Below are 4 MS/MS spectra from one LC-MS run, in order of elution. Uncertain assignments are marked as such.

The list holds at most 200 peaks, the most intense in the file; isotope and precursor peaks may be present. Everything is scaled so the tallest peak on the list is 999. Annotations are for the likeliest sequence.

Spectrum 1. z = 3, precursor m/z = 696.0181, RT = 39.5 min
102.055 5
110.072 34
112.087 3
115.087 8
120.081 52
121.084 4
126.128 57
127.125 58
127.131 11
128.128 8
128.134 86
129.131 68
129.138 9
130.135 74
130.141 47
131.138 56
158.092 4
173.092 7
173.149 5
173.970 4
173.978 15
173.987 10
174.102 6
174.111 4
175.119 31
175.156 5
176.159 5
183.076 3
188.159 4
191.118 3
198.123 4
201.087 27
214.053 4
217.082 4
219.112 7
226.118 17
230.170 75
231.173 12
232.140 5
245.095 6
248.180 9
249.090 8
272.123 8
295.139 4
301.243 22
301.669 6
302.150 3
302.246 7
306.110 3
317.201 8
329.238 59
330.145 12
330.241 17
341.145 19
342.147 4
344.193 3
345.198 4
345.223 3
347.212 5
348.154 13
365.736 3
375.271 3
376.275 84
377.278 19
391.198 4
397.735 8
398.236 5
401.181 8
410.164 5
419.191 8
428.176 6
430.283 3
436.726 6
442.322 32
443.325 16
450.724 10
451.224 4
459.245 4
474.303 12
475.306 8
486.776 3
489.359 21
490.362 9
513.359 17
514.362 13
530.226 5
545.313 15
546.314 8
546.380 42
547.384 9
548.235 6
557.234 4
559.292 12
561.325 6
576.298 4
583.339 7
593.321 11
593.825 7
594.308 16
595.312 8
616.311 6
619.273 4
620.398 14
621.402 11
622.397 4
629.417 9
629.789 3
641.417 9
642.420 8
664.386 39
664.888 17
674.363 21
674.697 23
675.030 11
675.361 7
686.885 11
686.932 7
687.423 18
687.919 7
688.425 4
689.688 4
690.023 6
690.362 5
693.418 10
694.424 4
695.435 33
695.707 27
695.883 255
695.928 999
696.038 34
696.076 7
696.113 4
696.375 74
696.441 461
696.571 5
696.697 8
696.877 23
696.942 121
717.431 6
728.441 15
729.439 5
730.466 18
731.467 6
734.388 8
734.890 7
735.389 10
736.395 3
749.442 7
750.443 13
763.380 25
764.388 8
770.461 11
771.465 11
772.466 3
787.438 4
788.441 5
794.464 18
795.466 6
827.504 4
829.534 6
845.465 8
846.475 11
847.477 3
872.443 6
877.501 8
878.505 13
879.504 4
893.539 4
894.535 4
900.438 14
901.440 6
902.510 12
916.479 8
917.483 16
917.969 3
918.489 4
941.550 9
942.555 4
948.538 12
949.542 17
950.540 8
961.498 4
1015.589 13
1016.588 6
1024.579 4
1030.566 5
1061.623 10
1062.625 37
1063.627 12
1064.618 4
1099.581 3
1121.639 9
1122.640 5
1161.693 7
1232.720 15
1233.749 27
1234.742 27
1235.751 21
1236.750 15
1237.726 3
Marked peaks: 102.055 a1, 120.081 imm F, 121.084 imm F M+1, 126.128 reporter, 127.125 reporter, 127.131 reporter, 128.128 reporter, 128.134 reporter, 129.131 reporter, 129.138 reporter, 130.135 reporter, 130.141 reporter, 131.138 reporter, 173.092 a2, 183.076 b2-H2O, 201.087 b2, 230.170 cleaved tag, 231.173 cleaved tag M+1, 272.123 int AEA, 306.110 int TM[+15.9949]G, 330.145 b3-H2O, 341.145 int PQD, 342.147 int PQD M+1, 347.212 y4++, 348.154 b3, 365.736 y5-CH4SO++, 376.275 y1, 377.278 y1 M+1, 391.198 a4, 397.735 y5++, 398.236 y5++ M+1, 401.181 b4-H2O, 419.191 b4, 428.176 int PQDS, 489.359 y2, 490.362 y2 M+1, 530.226 b5-H2O, 546.380 y3, 547.384 y3 M+1, 548.235 b5, 619.273 b6, 629.417 y4-CH4SO, 693.418 y4, 694.424 y4 M+1, 730.466 y5-CH4SO, 731.467 y5-CH4SO M+1, 734.388 y11++, 734.890 y11++ M+1, 735.389 y11++ M+2, 794.464 y5, 795.466 y5 M+1, 829.534 y6-CH4SO, 893.539 y6, 894.535 y6 M+1, 1063.627 y8-CH4SO
Candidate sequences:
1) EAFAEAPQDSFVTM[+15.9949]GIK[+229.1629] (prob. 99%)

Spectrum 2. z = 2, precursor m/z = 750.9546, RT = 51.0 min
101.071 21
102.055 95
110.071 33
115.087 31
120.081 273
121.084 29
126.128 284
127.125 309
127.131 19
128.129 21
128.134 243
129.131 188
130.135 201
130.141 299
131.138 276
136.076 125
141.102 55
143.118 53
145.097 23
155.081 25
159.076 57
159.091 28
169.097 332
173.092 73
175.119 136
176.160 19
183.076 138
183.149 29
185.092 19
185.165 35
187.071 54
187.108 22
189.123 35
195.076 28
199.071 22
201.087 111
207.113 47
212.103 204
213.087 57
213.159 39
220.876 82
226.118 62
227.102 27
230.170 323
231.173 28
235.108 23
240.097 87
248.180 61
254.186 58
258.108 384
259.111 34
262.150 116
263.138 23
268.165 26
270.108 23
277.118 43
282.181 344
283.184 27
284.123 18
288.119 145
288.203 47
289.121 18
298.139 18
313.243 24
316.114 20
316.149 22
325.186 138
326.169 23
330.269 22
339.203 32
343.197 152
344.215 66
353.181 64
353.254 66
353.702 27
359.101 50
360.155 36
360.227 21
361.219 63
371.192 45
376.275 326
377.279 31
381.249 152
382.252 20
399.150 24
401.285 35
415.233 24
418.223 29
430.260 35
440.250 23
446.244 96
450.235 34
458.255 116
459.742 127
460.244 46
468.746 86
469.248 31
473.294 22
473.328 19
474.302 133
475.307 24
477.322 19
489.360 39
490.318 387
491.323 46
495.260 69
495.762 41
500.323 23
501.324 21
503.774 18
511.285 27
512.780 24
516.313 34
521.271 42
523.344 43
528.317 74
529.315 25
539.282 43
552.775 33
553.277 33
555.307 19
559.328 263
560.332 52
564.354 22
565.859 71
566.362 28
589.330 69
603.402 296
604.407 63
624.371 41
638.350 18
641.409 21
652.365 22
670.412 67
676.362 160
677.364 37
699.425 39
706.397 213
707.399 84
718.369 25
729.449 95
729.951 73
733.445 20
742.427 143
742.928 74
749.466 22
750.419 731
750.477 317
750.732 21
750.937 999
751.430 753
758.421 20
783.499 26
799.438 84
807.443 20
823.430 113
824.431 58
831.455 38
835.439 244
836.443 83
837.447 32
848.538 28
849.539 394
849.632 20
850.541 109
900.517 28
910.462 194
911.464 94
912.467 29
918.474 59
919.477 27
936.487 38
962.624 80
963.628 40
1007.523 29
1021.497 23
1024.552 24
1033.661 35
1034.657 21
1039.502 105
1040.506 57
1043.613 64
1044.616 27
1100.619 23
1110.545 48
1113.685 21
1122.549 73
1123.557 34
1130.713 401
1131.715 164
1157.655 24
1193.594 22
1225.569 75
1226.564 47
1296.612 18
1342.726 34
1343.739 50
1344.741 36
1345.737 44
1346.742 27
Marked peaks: 102.055 a1, 120.081 imm F, 121.084 imm F M+1, 126.128 reporter, 127.125 reporter, 127.131 reporter, 128.129 reporter, 128.134 reporter, 129.131 reporter, 130.135 reporter, 130.141 reporter, 131.138 reporter, 173.092 a2, 183.076 b2-H2O, 201.087 b2, 230.170 cleaved tag, 231.173 cleaved tag M+1, 240.097 b3-H2O, 258.108 b3, 259.111 b3 M+1, 268.165 int GLP, 282.181 int LPA, 283.184 int LPA M+1, 339.203 int AGLP, 343.197 a4, 353.181 b4-H2O, 360.227 int IVF, 371.192 b4, 376.275 y1, 377.279 y1 M+1, 381.249 int PAIV, 382.252 int PAIV M+1, 450.235 b5-H2O, 473.294 y2-NH3, 490.318 y2, 491.323 y2 M+1, 511.285 a6, 521.271 b6-H2O, 528.317 int PAIVF, 529.315 int PAIVF M+1, 539.282 b6, 565.859 y8++, 566.362 y8++ M+1, 603.402 y3, 604.407 y3 M+1, 624.371 a7, 652.365 b7, 733.445 y4-NH3, 849.539 y5, 850.541 y5 M+1, 962.624 y6, 963.628 y6 M+1, 1033.661 y7, 1034.657 y7 M+1, 1113.685 y8-NH3, 1130.713 y8, 1131.715 y8 M+1
Candidate sequences:
1) EAGLPAIVFINK[+229.1629] (prob. 99%)

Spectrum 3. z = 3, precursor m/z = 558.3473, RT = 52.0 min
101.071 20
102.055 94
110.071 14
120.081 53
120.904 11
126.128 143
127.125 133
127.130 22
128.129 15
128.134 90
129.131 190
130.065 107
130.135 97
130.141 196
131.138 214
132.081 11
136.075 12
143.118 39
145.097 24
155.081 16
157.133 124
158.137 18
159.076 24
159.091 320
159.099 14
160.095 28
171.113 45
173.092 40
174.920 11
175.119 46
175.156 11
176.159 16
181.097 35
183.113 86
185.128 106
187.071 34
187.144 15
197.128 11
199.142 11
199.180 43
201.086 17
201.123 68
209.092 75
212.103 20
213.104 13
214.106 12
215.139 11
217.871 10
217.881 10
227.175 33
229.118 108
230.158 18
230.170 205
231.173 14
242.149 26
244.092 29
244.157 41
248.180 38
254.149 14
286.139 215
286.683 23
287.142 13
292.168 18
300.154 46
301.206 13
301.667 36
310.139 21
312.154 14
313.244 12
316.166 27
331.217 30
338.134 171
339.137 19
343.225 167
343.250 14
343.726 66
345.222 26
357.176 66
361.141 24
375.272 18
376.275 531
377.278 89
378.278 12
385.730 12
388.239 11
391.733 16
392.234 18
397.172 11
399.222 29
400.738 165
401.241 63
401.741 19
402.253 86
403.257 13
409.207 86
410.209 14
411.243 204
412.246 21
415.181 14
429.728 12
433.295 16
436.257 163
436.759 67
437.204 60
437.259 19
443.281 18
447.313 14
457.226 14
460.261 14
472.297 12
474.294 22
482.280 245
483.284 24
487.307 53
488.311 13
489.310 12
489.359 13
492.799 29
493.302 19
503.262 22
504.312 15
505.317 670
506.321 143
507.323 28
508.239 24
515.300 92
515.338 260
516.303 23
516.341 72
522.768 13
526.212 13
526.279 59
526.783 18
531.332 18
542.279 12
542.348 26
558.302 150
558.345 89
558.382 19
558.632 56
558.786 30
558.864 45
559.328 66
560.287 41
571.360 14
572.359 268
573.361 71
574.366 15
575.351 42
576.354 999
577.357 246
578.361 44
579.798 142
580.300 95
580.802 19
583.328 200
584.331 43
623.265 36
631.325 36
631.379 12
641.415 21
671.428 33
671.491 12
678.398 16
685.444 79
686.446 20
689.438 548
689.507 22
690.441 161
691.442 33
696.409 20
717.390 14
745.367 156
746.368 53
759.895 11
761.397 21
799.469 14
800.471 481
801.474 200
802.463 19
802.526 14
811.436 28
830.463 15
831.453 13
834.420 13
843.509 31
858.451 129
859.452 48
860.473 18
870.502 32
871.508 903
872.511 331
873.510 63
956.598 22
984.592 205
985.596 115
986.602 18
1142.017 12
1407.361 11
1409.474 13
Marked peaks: 126.128 reporter, 127.125 reporter, 127.130 reporter, 128.129 reporter, 128.134 reporter, 129.131 reporter, 130.135 reporter, 130.141 reporter, 131.138 reporter, 143.118 int IG-CO, 157.133 int AI-CO, 158.137 int AI-CO M+1, 159.076 int DA-CO, 171.113 int IG, 173.092 int AQ[+0.9840]-CO, 185.128 int AI, 187.071 int DA, 199.180 int IL-CO, 201.086 int AQ[+0.9840], 201.123 int LD-CO, 227.175 int IL, 229.118 int LD, 230.170 cleaved tag, 231.173 cleaved tag M+1, 242.149 int AIG, 286.139 int GLD, 287.142 int GLD M+1, 300.154 int LDA, 331.217 b1, 345.222 y4++, 357.176 int GLDA, 376.275 y1, 377.278 y1 M+1, 378.278 y1 M+2, 399.222 int IGLD, 402.253 b2, 403.257 b2 M+1, 487.307 y2-H2O, 488.311 y2-H2O M+1, 505.317 y2, 506.321 y2 M+1, 507.323 y2 M+2, 515.338 b3, 516.341 b3 M+1, 558.345 p+++, 572.359 b4, 573.361 b4 M+1, 574.366 b4 M+2, 576.354 y3, 577.357 y3 M+1, 578.361 y3 M+2, 671.428 y4-H2O, 685.444 b5, 686.446 b5 M+1, 689.438 y4, 690.441 y4 M+1, 691.442 y4 M+2, 800.471 b6, 801.474 b6 M+1, 802.526 y5, 843.509 a7, 871.508 b7, 872.511 b7 M+1, 873.510 b7 M+2, 956.598 a8, 984.592 b8, 985.596 b8 M+1, 986.602 b8 M+2
Candidate sequences:
1) [+229.1629]-TAIGLDAILAQ[+0.9840]K[+229.1629] (prob. 99%)

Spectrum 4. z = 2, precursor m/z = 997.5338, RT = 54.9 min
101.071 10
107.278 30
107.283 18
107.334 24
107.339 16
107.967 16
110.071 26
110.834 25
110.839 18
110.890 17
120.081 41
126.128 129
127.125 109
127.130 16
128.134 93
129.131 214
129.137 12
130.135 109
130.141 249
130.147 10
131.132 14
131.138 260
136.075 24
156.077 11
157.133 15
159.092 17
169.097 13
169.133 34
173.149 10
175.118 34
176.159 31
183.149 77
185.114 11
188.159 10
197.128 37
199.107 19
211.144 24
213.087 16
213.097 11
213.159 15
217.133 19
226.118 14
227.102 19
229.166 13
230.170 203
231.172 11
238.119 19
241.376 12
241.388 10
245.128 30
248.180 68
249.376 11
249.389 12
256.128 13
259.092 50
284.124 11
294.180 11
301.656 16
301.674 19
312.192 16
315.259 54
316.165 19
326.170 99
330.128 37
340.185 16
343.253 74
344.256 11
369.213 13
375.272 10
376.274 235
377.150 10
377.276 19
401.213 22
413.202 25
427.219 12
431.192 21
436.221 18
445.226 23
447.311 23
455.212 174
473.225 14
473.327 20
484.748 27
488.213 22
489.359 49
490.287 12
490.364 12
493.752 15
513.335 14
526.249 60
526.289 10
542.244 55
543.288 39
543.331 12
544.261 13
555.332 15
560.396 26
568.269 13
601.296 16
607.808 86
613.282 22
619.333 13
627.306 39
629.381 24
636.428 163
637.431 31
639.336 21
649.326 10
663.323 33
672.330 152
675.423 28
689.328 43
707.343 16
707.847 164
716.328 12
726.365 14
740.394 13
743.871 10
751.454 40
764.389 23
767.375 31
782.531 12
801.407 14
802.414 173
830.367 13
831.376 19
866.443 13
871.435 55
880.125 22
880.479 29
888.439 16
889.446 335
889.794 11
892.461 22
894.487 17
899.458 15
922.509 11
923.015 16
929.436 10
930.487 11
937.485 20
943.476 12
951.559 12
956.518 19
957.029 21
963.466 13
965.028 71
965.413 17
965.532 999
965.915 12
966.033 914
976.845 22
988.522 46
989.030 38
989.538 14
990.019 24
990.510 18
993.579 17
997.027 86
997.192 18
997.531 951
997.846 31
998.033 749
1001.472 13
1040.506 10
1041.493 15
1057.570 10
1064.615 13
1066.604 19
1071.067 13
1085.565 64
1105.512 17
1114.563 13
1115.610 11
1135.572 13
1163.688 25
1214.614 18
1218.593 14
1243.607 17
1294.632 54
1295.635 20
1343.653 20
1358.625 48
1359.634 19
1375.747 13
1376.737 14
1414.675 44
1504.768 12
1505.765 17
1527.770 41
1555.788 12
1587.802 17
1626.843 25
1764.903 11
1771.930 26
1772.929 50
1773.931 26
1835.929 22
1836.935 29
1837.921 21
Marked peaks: 120.081 imm F, 126.128 reporter, 127.125 reporter, 127.130 reporter, 128.134 reporter, 129.131 reporter, 129.137 reporter, 130.135 reporter, 130.141 reporter, 130.147 reporter, 131.132 reporter, 131.138 reporter, 230.170 cleaved tag, 231.172 cleaved tag M+1, 315.259 a1, 343.253 b1, 344.256 b1 M+1, 376.274 y1, 377.276 y1 M+1, 489.359 y2, 490.287 b2, 490.364 y2 M+1, 555.332 b3-CH4SO, 619.333 b3, 636.428 y3, 637.431 y3 M+1, 751.454 y4, 767.375 b5-CH4SO, 831.376 b5, 866.443 b6-CH4SO, 937.485 b7-CH4SO, 965.532 p-CH4SO++, 966.033 p-CH4SO++ M+1, 988.522 p-H2O++, 989.030 p-H2O++ M+1, 989.538 p-H2O++ M+2, 993.579 y6, 997.531 p++, 998.033 p++ M+1, 1001.472 b7, 1064.615 y7, 1114.563 b8, 1163.688 y8, 1243.607 b9, 1294.632 b10-CH4SO, 1295.635 b10-CH4SO M+1, 1358.625 b10, 1359.634 b10 M+1, 1504.768 y11, 1505.765 y11 M+1, 1587.802 y12-CH4SO
Candidate sequences:
1) [+229.1629]-LM[+15.9949]ED[-18.0106]DVALEDFLK[+229.1629] (prob. 35%)
2) [+229.1629]-LM[+15.9949]EDD[-18.0106]VALEDFLK[+229.1629] (prob. 35%)
3) [+229.1629]-LM[+15.9949]E[-18.0106]DDVALEDFLK[+229.1629] (prob. 20%)

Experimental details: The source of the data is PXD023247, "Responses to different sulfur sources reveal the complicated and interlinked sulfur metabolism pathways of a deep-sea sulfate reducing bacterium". Taxonomy: Oceanidesulfovibrio marinus. Sample details: run type: fraction series; strain: CS1; material: cells. Proteins were digested with trypsin. Measured on Q Exactive Plus (HCD).